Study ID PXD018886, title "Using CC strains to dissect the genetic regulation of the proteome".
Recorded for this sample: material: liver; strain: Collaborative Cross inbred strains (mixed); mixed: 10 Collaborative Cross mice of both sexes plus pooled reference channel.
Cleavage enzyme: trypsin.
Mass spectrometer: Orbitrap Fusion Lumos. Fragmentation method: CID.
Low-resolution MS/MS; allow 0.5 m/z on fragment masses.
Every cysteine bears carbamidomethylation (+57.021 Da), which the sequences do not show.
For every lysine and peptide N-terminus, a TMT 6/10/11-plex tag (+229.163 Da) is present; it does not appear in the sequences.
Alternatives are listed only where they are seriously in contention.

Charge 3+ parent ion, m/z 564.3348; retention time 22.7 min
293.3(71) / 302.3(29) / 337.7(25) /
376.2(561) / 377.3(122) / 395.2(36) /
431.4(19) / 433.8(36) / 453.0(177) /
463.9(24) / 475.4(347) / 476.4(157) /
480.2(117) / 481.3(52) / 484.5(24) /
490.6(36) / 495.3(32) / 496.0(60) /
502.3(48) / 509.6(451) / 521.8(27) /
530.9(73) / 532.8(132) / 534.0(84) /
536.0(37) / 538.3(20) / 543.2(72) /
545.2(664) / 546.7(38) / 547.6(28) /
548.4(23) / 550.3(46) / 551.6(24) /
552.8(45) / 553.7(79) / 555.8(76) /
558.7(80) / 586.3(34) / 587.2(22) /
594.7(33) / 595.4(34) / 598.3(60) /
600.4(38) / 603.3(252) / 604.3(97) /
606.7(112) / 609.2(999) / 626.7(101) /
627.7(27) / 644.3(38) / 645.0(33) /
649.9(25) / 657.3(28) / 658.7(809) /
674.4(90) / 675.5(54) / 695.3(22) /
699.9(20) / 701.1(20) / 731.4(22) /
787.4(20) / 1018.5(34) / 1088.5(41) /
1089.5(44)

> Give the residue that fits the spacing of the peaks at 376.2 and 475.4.
The residue mass of valine (V) is 99.1, which matches the gap of 99.2.

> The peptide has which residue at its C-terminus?
That is lysine (K).

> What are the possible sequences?
HLPPDDLAQVK
Assignment confidence: 99%

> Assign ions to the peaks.
y1+ 376.2
y2+ 475.4
y3+ 603.3
y9++ 606.7
b2+ 480.2
b5++ 395.2
b6++ 453.0
b8+ 1088.5
b8++ 545.2
b9++ 609.2
b10++ 658.7
y3-NH3+ 586.3
y7++ or b7++ 509.6
y4+ or b4+ 674.4
y1+ 13C 377.3
b2+ 13C 481.3
y3+ 13C 604.3